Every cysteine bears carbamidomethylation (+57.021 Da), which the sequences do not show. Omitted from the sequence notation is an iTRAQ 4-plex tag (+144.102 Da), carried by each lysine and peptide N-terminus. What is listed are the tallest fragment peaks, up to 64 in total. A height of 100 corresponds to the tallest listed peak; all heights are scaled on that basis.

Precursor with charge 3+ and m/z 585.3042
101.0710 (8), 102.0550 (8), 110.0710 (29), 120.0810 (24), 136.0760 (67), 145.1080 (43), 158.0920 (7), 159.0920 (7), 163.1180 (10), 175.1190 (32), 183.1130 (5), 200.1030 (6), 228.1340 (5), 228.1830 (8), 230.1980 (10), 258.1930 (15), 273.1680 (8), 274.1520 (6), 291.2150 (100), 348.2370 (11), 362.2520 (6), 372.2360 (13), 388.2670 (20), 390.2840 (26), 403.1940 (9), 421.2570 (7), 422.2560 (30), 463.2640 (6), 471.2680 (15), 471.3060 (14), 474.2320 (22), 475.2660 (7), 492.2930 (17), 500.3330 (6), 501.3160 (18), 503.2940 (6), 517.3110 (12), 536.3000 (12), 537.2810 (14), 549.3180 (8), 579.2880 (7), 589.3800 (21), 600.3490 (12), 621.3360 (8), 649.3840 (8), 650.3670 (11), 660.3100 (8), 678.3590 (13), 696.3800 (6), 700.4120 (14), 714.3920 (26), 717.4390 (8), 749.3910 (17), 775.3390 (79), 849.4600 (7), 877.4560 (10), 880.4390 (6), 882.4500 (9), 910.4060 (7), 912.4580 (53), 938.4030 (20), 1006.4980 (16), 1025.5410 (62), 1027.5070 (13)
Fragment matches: y1 +K 291.2150, y2 +V 390.2840, y4 +AQ 589.3800, y5 +Q 717.4390, b1 +E 274.1520, b2 +E 403.1940, b3 +A 474.2320, b4 +W 660.3100, b5 +D 775.3390, b6 +Y 938.4030, y3-H2O 500.3330, y3-NH3 501.3160, y5-NH3 700.4120, a6 910.4060, p^2 877.4560, immonium Q 101.0710, immonium E 102.0550, immonium Y 136.0760, immonium W 159.0920, cleaved tag 145.1080
Leading candidate: EEAWDYVQAQVK (confidence 0.99)
Mods: only the fixed ones | Precursor mass error: -1.1 ppm | Cleavages seen: 10 of 11 | From protein: CD82 antigen (Cd82, P40237) | Location: 137-148 | Species: Mus musculus | Neutral mass: 1752.891 Da | Stretches of unproven order: A9-Q10

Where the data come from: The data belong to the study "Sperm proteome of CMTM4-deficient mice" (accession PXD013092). The analysed material came from Mus musculus. Recorded for this sample: material: sperm; itraq mix: Cmtm4 knockout and wild type. Proteolysis was carried out with trypsin. The instrument used was Q Exactive.